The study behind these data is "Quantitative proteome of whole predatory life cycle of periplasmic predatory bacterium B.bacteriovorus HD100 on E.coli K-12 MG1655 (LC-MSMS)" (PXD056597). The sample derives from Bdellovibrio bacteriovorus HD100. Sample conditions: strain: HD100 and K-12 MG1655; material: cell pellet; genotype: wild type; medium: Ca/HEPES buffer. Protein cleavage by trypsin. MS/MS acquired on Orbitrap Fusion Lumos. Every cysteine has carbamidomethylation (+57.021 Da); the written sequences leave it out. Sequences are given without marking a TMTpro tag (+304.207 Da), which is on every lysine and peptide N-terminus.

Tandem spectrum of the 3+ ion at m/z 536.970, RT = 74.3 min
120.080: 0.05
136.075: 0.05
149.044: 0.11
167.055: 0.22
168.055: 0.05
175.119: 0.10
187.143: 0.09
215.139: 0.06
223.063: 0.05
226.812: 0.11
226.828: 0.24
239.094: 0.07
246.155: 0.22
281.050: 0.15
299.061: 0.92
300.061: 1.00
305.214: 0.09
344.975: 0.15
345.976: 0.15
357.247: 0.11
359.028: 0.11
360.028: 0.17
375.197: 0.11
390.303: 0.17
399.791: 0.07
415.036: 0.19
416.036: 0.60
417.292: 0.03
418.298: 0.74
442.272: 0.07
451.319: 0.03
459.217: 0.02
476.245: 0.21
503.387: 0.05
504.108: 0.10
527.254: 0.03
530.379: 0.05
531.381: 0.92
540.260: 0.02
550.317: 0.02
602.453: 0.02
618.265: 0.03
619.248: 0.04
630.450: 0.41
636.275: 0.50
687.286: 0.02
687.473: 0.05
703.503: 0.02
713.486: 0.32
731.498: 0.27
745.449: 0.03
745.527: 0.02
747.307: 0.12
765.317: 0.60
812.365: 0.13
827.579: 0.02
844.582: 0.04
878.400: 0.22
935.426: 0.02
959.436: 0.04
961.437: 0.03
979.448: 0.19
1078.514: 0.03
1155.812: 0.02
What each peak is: {"y1 +R": 175.12, "y2 +A": 246.16, "y3 +E": 375.20, "y4 +T": 476.25, "y5 +C": 636.28, "y6 +E": 765.32, "y7 +L": 878.40, "y8 +T": 979.45, "y9 +V": 1078.51, "b1 +I": 418.30, "b2 +I": 531.38, "b3 +V": 630.45, "b4 +T": 731.50, "b5 +L": 844.58, "y4-NH3": 459.22, "y5-H2O": 618.27, "y5-NH3": 619.25, "y6-H2O": 747.31, "y8-H2O": 961.44, "b4-H2O": 713.49, "a1": 390.30, "a2": 503.39, "a3": 602.45, "a4": 703.50, "int(TL-CO)": 187.14, "int(TL)": 215.14, "cleaved tag": 305.21}
ID: IIVTLECTEAR
Match confidence: 99%
PTMs: only the fixed ones
Chemical formula: C63[13C]7H122N16[15N]2O22S
Bond coverage: 10 of 10
Stretches of unproven order: none